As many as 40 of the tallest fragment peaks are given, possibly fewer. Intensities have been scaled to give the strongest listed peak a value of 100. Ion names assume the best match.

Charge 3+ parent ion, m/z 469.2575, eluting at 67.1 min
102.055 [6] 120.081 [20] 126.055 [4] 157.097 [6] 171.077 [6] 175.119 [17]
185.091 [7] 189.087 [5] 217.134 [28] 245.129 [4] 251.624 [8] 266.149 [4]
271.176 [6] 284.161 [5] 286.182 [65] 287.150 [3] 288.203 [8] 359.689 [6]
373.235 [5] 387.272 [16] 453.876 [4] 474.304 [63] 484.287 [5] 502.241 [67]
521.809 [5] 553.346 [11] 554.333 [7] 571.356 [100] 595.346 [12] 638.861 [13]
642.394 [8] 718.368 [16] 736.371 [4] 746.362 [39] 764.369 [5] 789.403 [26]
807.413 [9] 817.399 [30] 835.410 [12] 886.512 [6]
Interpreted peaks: 175.119 is y1, 288.203 is y2, 387.272 is y3, 474.304 is y4, 571.356 is y5, 286.182 is y5^2, 642.394 is y6, 886.512 is y8, 521.809 is y9^2, 595.346 is y10^2, 638.861 is y11^2, 764.369 is b6, 835.410 is b7, 271.176 is y2-NH3, 553.346 is y5-H2O, 554.333 is y5-NH3, 502.241 is b4-H2O, 251.624 is b4-H2O^2, 746.362 is b6-H2O, 817.399 is b7-H2O, 102.055 is a1, 189.087 is a2, 807.413 is a7, 157.097 is int(PS-CO), 185.091 is int(PS), 217.134 is int(PF-CO), 245.129 is int(PF), 266.149 is int(PSV-H2O), 284.161 is int(PSV), 120.081 is imm F
Plausible peptides:
* ESFRPFAPSVLR | almost certain
Mods: none; Molecular formula: C65H100N18O17; Theoretical neutral mass: 1404.7514 Da; Explained intensity: 88%; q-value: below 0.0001; Precursor neutral mass: 1404.751 Da; Order not shown by the fragments: P5-F6

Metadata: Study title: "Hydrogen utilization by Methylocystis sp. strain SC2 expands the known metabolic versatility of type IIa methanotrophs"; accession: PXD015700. The origin of the sample is Methylocystis hydrogenophila. Conditions of this sample: strain: SC2; material: cells. The digesting enzyme was trypsin. Acquired on Q Exactive.